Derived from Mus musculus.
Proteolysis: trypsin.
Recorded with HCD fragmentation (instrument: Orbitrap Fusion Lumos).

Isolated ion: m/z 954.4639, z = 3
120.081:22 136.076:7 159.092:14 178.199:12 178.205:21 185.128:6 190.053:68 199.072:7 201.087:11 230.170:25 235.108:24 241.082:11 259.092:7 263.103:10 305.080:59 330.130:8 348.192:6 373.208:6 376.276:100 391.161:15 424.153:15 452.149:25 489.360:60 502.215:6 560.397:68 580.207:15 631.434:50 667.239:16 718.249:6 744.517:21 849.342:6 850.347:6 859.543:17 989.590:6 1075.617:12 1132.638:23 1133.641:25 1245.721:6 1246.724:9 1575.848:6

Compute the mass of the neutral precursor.
2860.370 Da, i.e. (m/z − 1.00728) × 3.

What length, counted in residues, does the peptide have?
A total of 23 residues.

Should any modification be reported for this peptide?
Yes - acetylation on the N-terminus, oxidation on M1, carbamidomethylation on C6 and a TMT 6/10/11-plex tag on K23.

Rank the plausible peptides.
- (ac)-M(ox)DFQSC(cam)LYAIAEELGSEDLAALK(tmt): secure

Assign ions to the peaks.
immonium F	120.081
immonium Y	136.076
int. AI	185.128
b1	190.053
int. AE	201.087
whole tag	230.170
int. YA	235.108
b2-CH4SO	241.082
int. EE	259.092
int. DF	263.103
b2	305.080
int. AEE	330.130
int. LYA	348.192
y1	376.276
int. DFQ	391.161
a3	424.153
b3	452.149
y2	489.360
y3	560.397
b4	580.207
y4	631.434
b5	667.239
y5	744.517
y6	859.543
y8	1075.617
y9	1132.638
y9 13C	1133.641
y10	1245.721